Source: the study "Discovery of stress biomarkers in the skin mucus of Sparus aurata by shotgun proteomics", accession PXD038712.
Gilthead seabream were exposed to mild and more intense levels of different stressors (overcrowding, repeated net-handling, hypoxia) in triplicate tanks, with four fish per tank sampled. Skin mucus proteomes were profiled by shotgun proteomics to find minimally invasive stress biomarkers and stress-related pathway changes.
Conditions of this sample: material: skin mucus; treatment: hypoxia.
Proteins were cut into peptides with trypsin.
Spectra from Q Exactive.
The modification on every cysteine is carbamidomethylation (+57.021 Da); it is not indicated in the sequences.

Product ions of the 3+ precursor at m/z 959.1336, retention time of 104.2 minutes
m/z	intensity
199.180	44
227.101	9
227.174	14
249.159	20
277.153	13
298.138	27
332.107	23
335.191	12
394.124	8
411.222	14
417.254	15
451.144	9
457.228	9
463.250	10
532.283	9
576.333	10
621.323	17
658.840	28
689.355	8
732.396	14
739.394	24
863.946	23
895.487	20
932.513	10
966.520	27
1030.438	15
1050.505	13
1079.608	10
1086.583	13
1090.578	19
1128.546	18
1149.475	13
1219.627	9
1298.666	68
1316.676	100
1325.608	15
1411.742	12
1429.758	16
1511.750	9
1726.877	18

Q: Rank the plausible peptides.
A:
1. LIDDYGVDEEPAELPEGTSLTVDNKR 0.99

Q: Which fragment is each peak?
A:
y12	1316.676
y12-H2O	1298.666
a2	199.180
y12++	658.840
int EPA	298.138
y16++	863.946
y10	1090.578
y21++	1128.546
y16	1726.877
y13	1429.758
y3	417.254
y6	732.396
b2	227.174
int PAEL	411.222
y19++	1050.505
b10	1149.475
y13-H2O	1411.742
y8	932.513
y4	532.283
b4	457.228
int DDYG	451.144
y11	1219.627
int EP	227.101
int DDY	394.124

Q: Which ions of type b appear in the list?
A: b2, b4 and b10.

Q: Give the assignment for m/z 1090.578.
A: What appears at m/z 1090.578 is y10, namely the last 10 residues (GTSLTVDNKR), charge 1+.